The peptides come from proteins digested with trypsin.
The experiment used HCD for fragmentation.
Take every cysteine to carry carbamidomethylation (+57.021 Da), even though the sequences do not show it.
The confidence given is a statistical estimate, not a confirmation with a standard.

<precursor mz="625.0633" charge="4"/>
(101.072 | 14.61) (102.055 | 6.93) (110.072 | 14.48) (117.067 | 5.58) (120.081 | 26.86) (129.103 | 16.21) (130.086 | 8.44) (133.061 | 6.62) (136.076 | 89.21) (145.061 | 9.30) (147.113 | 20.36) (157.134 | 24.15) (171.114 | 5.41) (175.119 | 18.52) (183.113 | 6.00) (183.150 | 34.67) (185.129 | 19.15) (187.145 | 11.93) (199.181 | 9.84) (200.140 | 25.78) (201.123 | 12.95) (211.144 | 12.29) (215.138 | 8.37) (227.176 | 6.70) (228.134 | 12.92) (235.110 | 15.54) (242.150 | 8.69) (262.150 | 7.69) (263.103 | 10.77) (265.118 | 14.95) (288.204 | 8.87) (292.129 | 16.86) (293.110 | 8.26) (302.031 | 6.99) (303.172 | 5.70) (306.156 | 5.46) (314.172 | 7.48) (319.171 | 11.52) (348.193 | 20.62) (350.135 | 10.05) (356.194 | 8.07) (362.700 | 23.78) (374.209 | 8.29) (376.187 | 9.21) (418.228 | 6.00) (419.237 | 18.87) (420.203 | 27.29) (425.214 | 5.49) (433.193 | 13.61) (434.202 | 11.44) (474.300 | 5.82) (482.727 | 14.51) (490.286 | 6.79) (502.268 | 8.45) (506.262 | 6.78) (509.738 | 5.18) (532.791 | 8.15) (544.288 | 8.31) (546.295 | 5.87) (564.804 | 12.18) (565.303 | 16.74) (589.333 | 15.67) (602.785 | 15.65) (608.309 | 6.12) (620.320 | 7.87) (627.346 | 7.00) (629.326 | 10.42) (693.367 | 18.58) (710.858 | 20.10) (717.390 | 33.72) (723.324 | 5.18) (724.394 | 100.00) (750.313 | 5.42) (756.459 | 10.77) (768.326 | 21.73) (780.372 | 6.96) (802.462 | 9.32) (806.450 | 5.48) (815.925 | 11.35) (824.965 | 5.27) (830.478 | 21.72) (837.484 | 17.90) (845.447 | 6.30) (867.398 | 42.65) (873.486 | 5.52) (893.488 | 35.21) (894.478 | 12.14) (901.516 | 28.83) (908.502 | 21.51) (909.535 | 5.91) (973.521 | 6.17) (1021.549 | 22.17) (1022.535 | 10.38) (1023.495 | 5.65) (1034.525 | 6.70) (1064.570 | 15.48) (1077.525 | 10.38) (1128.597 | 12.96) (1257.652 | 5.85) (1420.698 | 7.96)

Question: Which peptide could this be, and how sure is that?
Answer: SGDGVTHNVPIYEGYALPHAIMR
Posterior probability: 0.99

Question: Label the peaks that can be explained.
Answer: 102.055 immonium E, 110.072 immonium H, 117.067 a2, 136.076 immonium Y, 145.061 b2, 175.119 y1, 292.129 internal-GYA, 306.156 y2, 314.172 y5++, 348.193 internal-YAL, 350.135 internal-YEG, 362.700 y6++, 374.209 internal-PIY, 419.237 y3, 434.202 b9++, 482.727 b10++, 490.286 y4, 544.288 y14+++, 564.804 y10++, 565.303 y10++ isotope, 620.320 y11-H2O++, 627.346 y5, 629.326 y11++, 710.858 y12++, 724.394 y6, 750.313 b8-H2O, 768.326 b8, 815.925 y14++, 837.484 y7, 867.398 b9, 908.502 y8, 1077.525 b11, 1128.597 y10, 1257.652 y11, 1420.698 y12

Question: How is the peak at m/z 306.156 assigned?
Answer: m/z 306.156 is labelled y2, which refers to the last 2 residues (MR), charge 1+.